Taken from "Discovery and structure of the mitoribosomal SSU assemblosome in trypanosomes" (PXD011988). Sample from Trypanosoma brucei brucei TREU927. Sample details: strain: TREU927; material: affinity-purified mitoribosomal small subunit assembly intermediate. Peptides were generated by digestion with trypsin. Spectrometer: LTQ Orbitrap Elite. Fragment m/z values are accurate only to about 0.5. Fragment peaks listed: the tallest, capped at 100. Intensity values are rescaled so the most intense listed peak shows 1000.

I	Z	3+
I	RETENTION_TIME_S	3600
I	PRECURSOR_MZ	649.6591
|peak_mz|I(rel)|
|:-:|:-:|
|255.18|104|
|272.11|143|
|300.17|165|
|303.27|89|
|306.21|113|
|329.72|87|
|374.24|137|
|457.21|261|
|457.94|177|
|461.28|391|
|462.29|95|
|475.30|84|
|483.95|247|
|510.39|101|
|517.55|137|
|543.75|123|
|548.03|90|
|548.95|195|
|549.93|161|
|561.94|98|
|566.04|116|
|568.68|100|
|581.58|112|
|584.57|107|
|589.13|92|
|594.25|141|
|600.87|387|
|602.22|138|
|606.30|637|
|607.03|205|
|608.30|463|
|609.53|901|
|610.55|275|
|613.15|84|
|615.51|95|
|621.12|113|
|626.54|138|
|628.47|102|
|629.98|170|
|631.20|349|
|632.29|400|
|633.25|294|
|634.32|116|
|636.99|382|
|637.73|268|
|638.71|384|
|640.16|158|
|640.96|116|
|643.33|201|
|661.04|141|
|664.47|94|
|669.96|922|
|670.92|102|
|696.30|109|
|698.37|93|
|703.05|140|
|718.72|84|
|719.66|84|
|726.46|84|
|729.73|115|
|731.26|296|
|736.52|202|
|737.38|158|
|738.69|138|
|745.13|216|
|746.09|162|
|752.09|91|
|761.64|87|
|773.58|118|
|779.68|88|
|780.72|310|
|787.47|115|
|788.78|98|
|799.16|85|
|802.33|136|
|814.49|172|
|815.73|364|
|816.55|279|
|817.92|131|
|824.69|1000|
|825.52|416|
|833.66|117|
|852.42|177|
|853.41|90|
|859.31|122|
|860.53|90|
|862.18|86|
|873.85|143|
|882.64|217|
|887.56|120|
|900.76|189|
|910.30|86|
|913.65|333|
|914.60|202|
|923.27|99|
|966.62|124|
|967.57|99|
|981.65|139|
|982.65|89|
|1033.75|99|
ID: WLPLVSEGVNDEFSAQR (confidence 0.99)
Modifications: none; Theoretical neutral mass: 1945.9534 Da; Error: +1.1 ppm; Explained intensity: 35%; Backbone bonds with an ion: 13 of 16; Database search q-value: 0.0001; Protein's organism: Trypanosoma brucei; Observed mass: 1945.955 Da; Order not shown by the fragments: W1-L2, P3-L4, Q16-R17
Ions assigned:
m/z 303.27: y2
m/z 374.24: y3
m/z 461.28: y4
m/z 608.30: y5
m/z 852.42: y7
m/z 966.62: y8
m/z 483.95: y8^2
m/z 561.94: y10^2
m/z 626.54: y11^2
m/z 669.96: y12^2
m/z 719.66: y13^2
m/z 824.69: y15^2
m/z 300.17: b2
m/z 510.39: b4
m/z 609.53: b5
m/z 882.64: b8
m/z 981.65: b9
m/z 606.30: b11^2
m/z 787.47: b14^2
m/z 462.29: y4 13C
m/z 610.55: b5 13C
m/z 853.41: y7 13C
m/z 982.65: b9 13C